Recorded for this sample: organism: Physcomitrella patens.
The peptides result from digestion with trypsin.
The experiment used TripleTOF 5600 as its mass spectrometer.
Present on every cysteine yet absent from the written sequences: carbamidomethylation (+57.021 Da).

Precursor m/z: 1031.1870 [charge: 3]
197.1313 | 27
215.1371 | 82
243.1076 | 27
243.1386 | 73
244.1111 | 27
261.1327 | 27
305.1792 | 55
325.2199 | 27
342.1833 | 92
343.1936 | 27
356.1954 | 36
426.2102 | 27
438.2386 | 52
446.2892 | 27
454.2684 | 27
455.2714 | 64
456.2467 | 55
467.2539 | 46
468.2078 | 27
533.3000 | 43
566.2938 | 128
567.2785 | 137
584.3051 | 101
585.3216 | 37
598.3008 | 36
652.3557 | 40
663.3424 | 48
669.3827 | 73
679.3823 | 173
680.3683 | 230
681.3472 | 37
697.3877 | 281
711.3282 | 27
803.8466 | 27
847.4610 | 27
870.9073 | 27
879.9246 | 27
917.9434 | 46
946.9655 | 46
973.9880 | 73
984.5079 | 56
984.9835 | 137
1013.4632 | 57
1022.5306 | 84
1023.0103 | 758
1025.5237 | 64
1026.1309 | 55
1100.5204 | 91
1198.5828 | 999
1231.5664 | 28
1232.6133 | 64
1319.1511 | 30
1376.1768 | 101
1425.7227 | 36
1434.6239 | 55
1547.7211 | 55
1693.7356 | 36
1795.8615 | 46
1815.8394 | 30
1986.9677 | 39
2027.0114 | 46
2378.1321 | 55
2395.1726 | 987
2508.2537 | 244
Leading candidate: ELVNQIPVGVTFTFLSDSCHSGGLIDSAK
Probability: 90%
Elemental formula: C136H215N35O45S
Monoisotopic mass: 3090.5332 Da
Precursor error: +1.9 ppm
Matched intensity: 46%
Bonds covered: 9 of 28
Order not shown by the fragments: E1-L2, V3-N4, P7-D17, S18-C19, S21-L24, I25-D26, S27-K29
Assignments: 2395.1726 is y23, 697.3877 is b6, 2508.2537 is y24, 680.3683 is b6-NH3, 679.3823 is b6-H2O, 567.2785 is b5-NH3, 566.2938 is b5-H2O, 584.3051 is b5, 215.1371 is a2, 243.1386 is b2, 1025.5237 is precursor-NH3 3+, 1013.4632 is y19-NH3 2+, 984.5079 is y10, 305.1792 is y3, 456.2467 is b4, 2378.1321 is y23-NH3, 438.2386 is b4-H2O, 533.3000 is y5, 356.1954 is NQI internal, 1231.5664 is y12, 847.4610 is y9, 243.1076 is NQ internal, 343.1936 is y7-H2O 2+, 454.2684 is PVGVT internal